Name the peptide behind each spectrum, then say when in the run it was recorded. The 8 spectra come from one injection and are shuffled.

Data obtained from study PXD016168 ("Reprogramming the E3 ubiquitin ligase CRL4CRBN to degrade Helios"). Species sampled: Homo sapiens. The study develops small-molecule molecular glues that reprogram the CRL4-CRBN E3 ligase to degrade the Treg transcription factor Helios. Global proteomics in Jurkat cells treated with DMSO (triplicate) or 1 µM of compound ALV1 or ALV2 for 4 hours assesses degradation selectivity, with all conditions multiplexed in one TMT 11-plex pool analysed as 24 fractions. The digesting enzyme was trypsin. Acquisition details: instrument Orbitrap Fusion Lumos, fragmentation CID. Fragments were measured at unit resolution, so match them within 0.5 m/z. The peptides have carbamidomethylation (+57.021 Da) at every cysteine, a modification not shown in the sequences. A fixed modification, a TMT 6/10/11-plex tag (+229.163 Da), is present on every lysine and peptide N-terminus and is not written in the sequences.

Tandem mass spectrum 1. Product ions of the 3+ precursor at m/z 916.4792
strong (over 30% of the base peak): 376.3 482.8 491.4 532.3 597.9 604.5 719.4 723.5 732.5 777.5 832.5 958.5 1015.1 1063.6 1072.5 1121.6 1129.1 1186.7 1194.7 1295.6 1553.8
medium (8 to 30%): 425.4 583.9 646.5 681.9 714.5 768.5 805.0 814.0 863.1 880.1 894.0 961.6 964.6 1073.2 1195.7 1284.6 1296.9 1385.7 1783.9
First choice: FKDDVMPATYCEIDLDK
Reliability: 99%
Lower-ranked matches: -
Peaks accounted for: y1 at 376.3 | y2 at 491.4 | y3 at 604.5 | y4 at 719.4 | y5 at 832.5 | y6 at 961.6 | y7 at 1121.6 | y8 at 1284.6 | y9 at 1385.7 | y11 at 1553.8 | y11++ at 777.5 | y13 at 1783.9 | b3++ at 425.4 | b4 at 964.6 | b4++ at 482.8 | b5 at 1063.6 | b5++ at 532.3 | b6 at 1194.7 | b6++ at 597.9 | b7++ at 646.5 | b8++ at 681.9 | b9++ at 732.5 | b10++ at 814.0 | b11++ at 894.0 | b12++ at 958.5 | b13++ at 1015.1 | b14++ at 1072.5 | b15++ at 1129.1 | y11-H2O++ at 768.5 | b9-H2O++ at 723.5 | b10-H2O++ at 805.0 | b6 13C at 1195.7
Retention time: 152.8 min

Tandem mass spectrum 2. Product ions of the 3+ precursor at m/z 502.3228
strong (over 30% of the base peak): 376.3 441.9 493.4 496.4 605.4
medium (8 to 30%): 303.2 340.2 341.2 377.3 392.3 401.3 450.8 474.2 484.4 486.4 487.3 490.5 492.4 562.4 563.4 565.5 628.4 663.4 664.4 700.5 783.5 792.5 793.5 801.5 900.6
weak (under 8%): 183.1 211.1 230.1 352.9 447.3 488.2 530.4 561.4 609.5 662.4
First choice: LMILTVTQK
Reliability: 99%
Lower-ranked matches: -
Peaks accounted for: y1 at 376.3 | y3 at 605.4 | y3++ at 303.2 | y4++ at 352.9 | b2 at 474.2 | b4 at 700.5 | b5 at 801.5 | b5++ at 401.3 | b6 at 900.6 | b8++ at 565.5 | y2-H2O at 486.4 | y2-NH3 at 487.3 | b5-H2O at 783.5 | b5-H2O++ at 392.3 | b6-H2O++ at 441.9 | b7-H2O++ at 492.4 | b6++ or y6-H2O++ at 450.8 | precursor-H2O+++ at 496.4 | y1 13C at 377.3 | y2-NH3 13C at 488.2
Retention time: 161.6 min

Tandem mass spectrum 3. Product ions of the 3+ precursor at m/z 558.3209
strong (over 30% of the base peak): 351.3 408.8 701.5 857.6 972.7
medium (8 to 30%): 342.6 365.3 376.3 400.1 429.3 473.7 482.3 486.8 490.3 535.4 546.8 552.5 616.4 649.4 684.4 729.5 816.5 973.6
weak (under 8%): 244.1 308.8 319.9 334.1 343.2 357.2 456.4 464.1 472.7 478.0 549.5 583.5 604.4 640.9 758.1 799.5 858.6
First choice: LLCLQDPNNK
Reliability: 99%
Lower-ranked matches: -
Peaks accounted for: y1 at 376.3 | y2 at 490.3 | y3 at 604.4 | y4 at 701.5 | y4++ at 351.3 | y5 at 816.5 | y5++ at 408.8 | y6++ at 472.7 | b1 at 343.2 | b2 at 456.4 | b3 at 616.4 | b4 at 729.5 | b4++ at 365.3 | b5 at 857.6 | b5++ at 429.3 | b6 at 972.7 | b6++ at 486.8 | b7++ at 535.4 | b9++ at 649.4 | y4-NH3 at 684.4 | y5-NH3 at 799.5 | b6-H2O++ at 478.0 | b8-H2O++ at 583.5 | precursor-H2O+++ at 552.5 | b5 13C at 858.6 | b6 13C at 973.6
Retention time: 101.3 min

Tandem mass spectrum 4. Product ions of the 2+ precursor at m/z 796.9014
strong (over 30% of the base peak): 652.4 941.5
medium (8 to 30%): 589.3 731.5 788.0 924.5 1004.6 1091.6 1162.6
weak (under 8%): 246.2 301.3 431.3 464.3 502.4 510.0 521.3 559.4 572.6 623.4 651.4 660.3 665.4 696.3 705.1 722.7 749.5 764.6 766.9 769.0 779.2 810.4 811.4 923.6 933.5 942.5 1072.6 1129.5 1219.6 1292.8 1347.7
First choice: AYGMPPSASAGQNL
Reliability: 99%
Lower-ranked matches: -
Peaks accounted for: y2 at 246.2 | y4 at 431.3 | y5 at 502.4 | y6 at 589.3 | y7 at 660.3 | y10 at 941.5 | y12 at 1129.5 | b1 at 301.3 | b2 at 464.3 | b3 at 521.3 | b4 at 652.4 | b5 at 749.5 | b7 at 933.5 | b8 at 1004.6 | b9 at 1091.6 | b10 at 1162.6 | b11 at 1219.6 | b12 at 1347.7 | y10-H2O at 923.6 | y10-NH3 at 924.5 | b5-H2O at 731.5 | precursor-H2O++ at 788.0 | y10 13C at 942.5
Retention time: 90.4 min

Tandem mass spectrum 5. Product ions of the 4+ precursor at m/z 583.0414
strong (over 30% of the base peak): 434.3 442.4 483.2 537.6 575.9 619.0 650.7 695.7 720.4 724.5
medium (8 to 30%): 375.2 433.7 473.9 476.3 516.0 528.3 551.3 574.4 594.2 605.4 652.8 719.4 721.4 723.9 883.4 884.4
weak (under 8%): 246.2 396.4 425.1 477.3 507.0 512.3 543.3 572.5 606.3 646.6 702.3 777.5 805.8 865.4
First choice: RPEHGGPPELFYDETEAR
Reliability: 99%
Lower-ranked matches: -
Peaks accounted for: y2 at 246.2 | y3 at 375.2 | y4 at 476.3 | y5 at 605.4 | y6 at 720.4 | y7 at 883.4 | y7++ at 442.4 | y8++ at 516.0 | y9++ at 572.5 | b9++ at 594.2 | b10++ at 650.7 | b10+++ at 434.3 | b11++ at 723.9 | b12+++ at 537.6 | b13+++ at 575.9 | b14+++ at 619.0 | b16+++ at 695.7 | b17+++ at 719.4 | y6-H2O at 702.3 | y7-H2O at 865.4 | b11+++ or b2 at 483.2 | y4 13C at 477.3 | y5 13C at 606.3 | y6 13C at 721.4
Retention time: 51.8 min

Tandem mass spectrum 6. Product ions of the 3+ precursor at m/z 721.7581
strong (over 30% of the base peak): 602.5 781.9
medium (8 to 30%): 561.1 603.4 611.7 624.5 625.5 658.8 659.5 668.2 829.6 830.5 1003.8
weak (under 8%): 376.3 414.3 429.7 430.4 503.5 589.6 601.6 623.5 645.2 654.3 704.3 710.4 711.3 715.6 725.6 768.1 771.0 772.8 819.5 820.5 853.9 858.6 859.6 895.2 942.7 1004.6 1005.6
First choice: ALPLPHFDTINLPEK
Reliability: 99%
Lower-ranked matches: -
Peaks accounted for: y1 at 376.3 | y3 at 602.5 | y4 at 715.6 | y5 at 829.6 | y6 at 942.7 | b2 at 414.3 | b4 at 624.5 | b6 at 858.6 | b7++ at 503.5 | b8++ at 561.1 | b9++ at 611.7 | b10++ at 668.2 | b12++ at 781.9 | b10-H2O++ at 658.8 | y3 13C at 603.4 | b4 13C at 625.5
Retention time: 182.4 min

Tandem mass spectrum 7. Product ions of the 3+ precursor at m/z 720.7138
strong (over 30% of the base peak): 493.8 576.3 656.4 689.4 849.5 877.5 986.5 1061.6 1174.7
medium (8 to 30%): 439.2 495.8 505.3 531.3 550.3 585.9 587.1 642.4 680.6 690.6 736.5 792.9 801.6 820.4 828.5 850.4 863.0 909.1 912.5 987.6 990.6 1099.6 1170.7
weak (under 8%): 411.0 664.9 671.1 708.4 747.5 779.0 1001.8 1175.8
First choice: NPTFMGLALHCIASVGSR
Reliability: 99%
Lower-ranked matches: -
Peaks accounted for: y5 at 505.3 | y6 at 576.3 | y8 at 849.5 | y9 at 986.5 | y9++ at 493.8 | y10 at 1099.6 | y10++ at 550.3 | y11 at 1170.7 | y11++ at 585.9 | y12++ at 642.4 | y13++ at 671.1 | y17++ at 909.1 | b5 at 820.4 | b5++ at 411.0 | b6 at 877.5 | b6++ at 439.2 | b7 at 990.6 | b7++ at 495.8 | b8 at 1061.6 | b9 at 1174.7 | b10++ at 656.4 | b12++ at 792.9 | b13++ at 828.5 | b14-H2O++ at 863.0 | b15-H2O++ at 912.5 | y7 or b4 at 689.4 | y14++ or b11++ at 736.5 | y8 13C at 850.4 | y9 13C at 987.6 | b9 13C at 1175.8
Retention time: 175.9 min

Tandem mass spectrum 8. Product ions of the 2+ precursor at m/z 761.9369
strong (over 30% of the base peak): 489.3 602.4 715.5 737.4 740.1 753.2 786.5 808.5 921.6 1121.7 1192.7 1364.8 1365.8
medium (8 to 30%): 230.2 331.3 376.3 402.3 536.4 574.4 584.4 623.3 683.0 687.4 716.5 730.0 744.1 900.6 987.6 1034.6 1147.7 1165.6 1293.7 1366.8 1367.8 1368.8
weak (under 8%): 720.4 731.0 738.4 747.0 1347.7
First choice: TASLIANSCK
Reliability: 99%
Lower-ranked matches: -
Peaks accounted for: y1 at 376.3 | y2 at 536.4 | y3 at 623.3 | y4 at 737.4 | y5 at 808.5 | y6 at 921.6 | y7 at 1034.6 | y8 at 1121.7 | y9 at 1192.7 | b1 at 331.3 | b2 at 402.3 | b3 at 489.3 | b4 at 602.4 | b5 at 715.5 | b6 at 786.5 | b7 at 900.6 | b8 at 987.6 | b9 at 1147.7 | y4-NH3 at 720.4 | b4-H2O at 584.4 | a4 at 574.4 | precursor-H2O++ at 753.2 | b5 13C at 716.5 | y4 13C at 738.4
Retention time: 54.9 min